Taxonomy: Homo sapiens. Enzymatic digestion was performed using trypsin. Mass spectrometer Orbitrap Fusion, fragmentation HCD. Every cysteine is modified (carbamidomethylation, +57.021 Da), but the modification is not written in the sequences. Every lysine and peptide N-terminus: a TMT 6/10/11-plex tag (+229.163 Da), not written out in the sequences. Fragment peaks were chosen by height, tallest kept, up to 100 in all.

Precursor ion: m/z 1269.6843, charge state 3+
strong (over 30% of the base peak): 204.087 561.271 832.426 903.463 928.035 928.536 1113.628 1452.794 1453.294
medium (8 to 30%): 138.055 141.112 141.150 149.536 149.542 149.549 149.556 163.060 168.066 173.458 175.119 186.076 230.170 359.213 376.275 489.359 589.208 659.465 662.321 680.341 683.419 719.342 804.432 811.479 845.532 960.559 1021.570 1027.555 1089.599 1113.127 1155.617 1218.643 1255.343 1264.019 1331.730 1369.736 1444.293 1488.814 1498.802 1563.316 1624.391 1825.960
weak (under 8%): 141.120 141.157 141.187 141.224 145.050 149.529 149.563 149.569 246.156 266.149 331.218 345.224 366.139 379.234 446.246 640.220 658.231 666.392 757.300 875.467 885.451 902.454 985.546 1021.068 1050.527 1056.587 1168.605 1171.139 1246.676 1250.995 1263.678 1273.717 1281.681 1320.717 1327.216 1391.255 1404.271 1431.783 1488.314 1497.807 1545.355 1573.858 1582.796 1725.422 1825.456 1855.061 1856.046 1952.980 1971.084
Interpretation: ESDTGLAPPALWDLAADKQTLQSEQPLQVAR
Chance of being right: 99%
Chemical formula: C162[13C]8H274N42[15N]2O54; Monoisotopic mass: 3806.0256 Da; Error: +1.4 ppm; Matched intensity: 57%; Bond coverage: 24 of 30; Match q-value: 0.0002; Source protein: 26S proteasome regulatory subunit 7 (PSMC2, P35998); Residues: 67-97
Explained peaks: [(903.463, "b7"), (1453.294, "y24 2+ 13C"), (928.536, "y14 2+ 13C"), (832.426, "b6"), (561.271, "b3"), (1113.628, "y18 2+ 13C"), (928.035, "y14 2+"), (1452.794, "y24 2+"), (1264.019, "parent-NH3 3+"), (719.342, "b5"), (683.419, "y6"), (230.170, "tag ion"), (1113.127, "y18 2+"), (1155.617, "y10"), (804.432, "a6"), (811.479, "y7"), (680.341, "PPALWD internal"), (1027.555, "y9"), (359.213, "b1"), (175.119, "y1"), (662.321, "b4"), (1444.293, "y24-NH3 2+"), (1021.570, "y16 2+ 13C"), (1498.802, "y13 13C"), (1369.736, "y12"), (1582.796, "b13"), (266.149, "APP internal"), (1056.587, "y17 2+"), (1263.678, "y20 2+"), (1952.980, "b17"), (1497.807, "y13"), (1021.068, "y16 2+"), (1404.271, "y23 2+"), (1281.681, "b11"), (875.467, "a7"), (985.546, "y15 2+"), (331.218, "a1"), (246.156, "y2"), (1168.605, "b10"), (666.392, "y6-NH3"), (885.451, "b7-H2O"), (1488.314, "y25 2+"), (379.234, "LAPP internal"), (1855.061, "y14"), (345.224, "y3"), (446.246, "b2")]